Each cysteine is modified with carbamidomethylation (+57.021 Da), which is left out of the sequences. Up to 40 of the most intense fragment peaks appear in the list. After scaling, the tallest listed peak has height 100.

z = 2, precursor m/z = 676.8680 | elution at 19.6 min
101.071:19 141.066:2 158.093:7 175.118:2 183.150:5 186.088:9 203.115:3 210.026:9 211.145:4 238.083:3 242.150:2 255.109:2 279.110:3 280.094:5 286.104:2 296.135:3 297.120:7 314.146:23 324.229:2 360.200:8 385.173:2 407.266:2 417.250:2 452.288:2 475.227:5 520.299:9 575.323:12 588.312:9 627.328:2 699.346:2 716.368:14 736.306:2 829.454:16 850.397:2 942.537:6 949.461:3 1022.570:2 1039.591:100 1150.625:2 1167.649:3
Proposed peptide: NAQPILQIDNAR
Conf.: confident
Chemical formula: C57H97N19O19
Monoisotopic mass: 1351.7208 Da
Explained intensity: 86%
From protein: Keratin, type I cytoskeletal 16 (KRT16, P08779)
Residues: 185-196
Observed mass: 1351.721 Da
Specificity: one end was not made by the enzyme
Stretches of unproven order: N1-A2, N10-A11
Fragment ions: 1039.591 = y9, 314.146 = b3, 101.071 = immonium Q, 829.454 = y7, 716.368 = y6, 575.323 = y10-H2O 2+, 186.088 = b2, 588.312 = y5, 520.299 = y9 2+, 360.200 = y3, 297.120 = b3-NH3, 158.093 = a2, 942.537 = y8, 183.150 = internal PI-CO, 475.227 = y4, 211.145 = internal PI, 296.135 = b3-H2O, 1167.649 = y10, 699.346 = y6-NH3, 1150.625 = y10-NH3, 175.118 = y1, 242.150 = internal LQ, 1022.570 = y9-NH3, 452.288 = internal QPIL, 324.229 = internal PIL

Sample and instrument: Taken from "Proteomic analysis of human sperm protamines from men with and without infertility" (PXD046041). The sample was taken from Homo sapiens. Sample conditions: material: sperm; extract: acid-extracted protamines, gel bands of protamine 1 and 2. Digest: trypsin. Mass spectrometer used: Orbitrap Fusion Lumos.